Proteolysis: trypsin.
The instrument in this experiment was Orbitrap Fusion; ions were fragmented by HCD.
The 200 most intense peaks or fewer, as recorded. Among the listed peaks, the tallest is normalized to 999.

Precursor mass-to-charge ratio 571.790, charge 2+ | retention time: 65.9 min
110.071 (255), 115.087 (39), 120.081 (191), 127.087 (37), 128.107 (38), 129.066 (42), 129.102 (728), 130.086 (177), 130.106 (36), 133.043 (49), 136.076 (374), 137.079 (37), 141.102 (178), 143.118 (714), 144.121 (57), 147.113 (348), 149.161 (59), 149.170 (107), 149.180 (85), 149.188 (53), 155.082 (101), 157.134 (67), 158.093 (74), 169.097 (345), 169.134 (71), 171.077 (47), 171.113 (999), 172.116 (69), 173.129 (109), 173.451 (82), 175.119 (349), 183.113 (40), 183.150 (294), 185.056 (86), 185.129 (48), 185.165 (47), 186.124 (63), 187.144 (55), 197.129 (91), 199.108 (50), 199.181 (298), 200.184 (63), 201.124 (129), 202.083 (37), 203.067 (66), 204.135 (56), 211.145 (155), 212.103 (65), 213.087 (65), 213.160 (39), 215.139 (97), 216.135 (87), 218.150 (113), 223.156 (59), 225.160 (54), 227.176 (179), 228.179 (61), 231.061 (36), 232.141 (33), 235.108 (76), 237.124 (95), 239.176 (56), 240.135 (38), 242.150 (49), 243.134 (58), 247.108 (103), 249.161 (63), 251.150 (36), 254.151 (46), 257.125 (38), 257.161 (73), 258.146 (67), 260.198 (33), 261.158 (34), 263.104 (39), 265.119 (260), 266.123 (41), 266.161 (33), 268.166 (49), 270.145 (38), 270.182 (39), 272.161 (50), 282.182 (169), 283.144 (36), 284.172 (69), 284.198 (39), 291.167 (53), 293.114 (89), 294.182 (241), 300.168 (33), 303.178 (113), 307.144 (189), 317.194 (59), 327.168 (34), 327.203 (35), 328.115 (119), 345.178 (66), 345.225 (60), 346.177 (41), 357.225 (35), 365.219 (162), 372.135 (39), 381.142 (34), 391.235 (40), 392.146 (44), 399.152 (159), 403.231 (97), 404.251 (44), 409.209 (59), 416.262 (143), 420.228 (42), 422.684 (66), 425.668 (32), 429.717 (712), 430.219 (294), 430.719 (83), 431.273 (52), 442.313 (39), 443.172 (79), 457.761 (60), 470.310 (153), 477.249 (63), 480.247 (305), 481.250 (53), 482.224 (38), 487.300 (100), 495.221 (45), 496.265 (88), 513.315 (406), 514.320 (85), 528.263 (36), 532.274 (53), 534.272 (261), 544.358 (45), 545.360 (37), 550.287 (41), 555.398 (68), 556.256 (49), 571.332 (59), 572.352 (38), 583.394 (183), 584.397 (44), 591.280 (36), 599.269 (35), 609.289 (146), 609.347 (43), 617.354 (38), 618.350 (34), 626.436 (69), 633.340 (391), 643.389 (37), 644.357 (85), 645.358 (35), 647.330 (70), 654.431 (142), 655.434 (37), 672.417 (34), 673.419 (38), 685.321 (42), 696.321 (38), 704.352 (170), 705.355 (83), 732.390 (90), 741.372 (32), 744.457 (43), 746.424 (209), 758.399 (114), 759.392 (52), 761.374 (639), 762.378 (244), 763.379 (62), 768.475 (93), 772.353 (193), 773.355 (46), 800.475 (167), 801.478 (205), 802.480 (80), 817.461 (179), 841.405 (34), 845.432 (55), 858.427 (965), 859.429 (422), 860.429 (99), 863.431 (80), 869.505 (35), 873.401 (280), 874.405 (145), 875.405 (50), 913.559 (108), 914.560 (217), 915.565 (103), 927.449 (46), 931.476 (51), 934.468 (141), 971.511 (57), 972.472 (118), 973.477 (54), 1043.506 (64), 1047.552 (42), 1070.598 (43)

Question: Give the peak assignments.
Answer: 120.08 F immonium; 129.10 y1-H2O; 130.09 y1-NH3; 130.11 y1-H2O isotope; 136.08 Y immonium; 137.08 Y immonium isotope; 143.12 a2; 144.12 a2 isotope; 147.11 y1; 171.11 b2; 172.12 b2 isotope; 201.12 y2-NH3; 218.15 y2; 254.15 AVT-H2O internal; 270.18 b3; 272.16 AVT internal; 365.22 y3; 392.15 EN(+0.98)F internal; 480.25 y4; 481.25 y4 isotope; 591.28 y5-H2O; 609.29 y5; 772.35 y6; 773.36 y6 isotope; 873.40 y7; 874.41 y7 isotope; 875.41 y7 2nd isotope; 972.47 y8; 973.48 y8 isotope; 1043.51 y9

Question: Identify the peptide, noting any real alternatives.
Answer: VAVTYEN(+0.98)FAK - confident

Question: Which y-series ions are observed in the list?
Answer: y1, y2, y3, y4, y5, y6, y7, y8 and y9.

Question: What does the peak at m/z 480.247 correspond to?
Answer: The annotation at m/z 480.247 is y4, which stands for the last 4 residues (NFAK), charge 1+.

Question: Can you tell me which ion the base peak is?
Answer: The annotation at m/z 171.113 is b2, which stands for the first 2 residues (VA), charge 1+.